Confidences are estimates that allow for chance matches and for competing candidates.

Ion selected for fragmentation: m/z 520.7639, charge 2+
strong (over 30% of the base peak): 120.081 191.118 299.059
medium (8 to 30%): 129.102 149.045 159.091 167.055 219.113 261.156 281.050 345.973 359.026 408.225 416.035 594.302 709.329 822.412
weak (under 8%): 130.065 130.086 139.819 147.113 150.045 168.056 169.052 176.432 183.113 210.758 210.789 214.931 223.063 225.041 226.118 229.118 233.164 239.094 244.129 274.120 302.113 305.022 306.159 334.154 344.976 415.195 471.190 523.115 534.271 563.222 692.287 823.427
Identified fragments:
y1	147.113
y2	261.156
y3	408.225
y4	594.302
y5	709.329
y6	822.412
b2	219.113
y1-H2O	129.102
y1-NH3	130.086
y2-NH3	244.129
a2	191.118
internal ID	229.118
internal DW-CO	274.120
internal DW	302.113
internal WF-CO	306.159
internal WF	334.154
internal IDW	415.195
internal DWFN	563.222
imm. F	120.081
imm. W	159.091
Interpretation: AFIDWFNK [99%]
Mass error: +0.5 ppm
Explained intensity: 57%
Bonds covered: 6 of 7
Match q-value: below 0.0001
Protein match: Teichoic acids export ATP-binding protein TagH (tagH, P42954)
Position in protein: 235-242
Order taken from the database: A1-F2

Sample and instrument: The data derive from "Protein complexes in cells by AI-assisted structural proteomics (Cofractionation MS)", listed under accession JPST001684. Species: Bacillus subtilis subsp. subtilis str. 168. Conditions of this sample: strain: 168. The proteins underwent trypsin digestion. Spectra from Q Exactive.